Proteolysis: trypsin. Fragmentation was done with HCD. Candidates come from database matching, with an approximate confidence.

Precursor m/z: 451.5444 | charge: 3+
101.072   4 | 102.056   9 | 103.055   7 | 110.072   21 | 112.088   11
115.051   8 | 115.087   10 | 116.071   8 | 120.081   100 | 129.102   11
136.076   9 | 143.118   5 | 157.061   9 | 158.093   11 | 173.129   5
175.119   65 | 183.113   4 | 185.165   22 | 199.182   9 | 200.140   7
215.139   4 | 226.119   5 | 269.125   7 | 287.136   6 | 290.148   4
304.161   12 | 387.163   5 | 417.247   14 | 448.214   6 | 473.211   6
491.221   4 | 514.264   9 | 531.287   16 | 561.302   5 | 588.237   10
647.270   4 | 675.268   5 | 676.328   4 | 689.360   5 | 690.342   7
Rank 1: SNDRN[Deamidated]SFNLER
Conf.: 95%
Calculated mass: 1351.6117 Da | Matched intensity: 60% | Bonds covered: 7 of 10 | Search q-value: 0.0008 | Observed mass: 1351.611 Da
Peak identities:
175.119  y1
304.161  y2
417.247  y3
531.287  y4
473.211  b4
588.237  b5
675.268  b6
158.093  y1-NH3
287.136  y2-NH3
514.264  y4-NH3
647.270  a6
387.163  internal DRN[Deamidated]
102.056  immonium E
112.088  immonium R-NH3
120.081  immonium F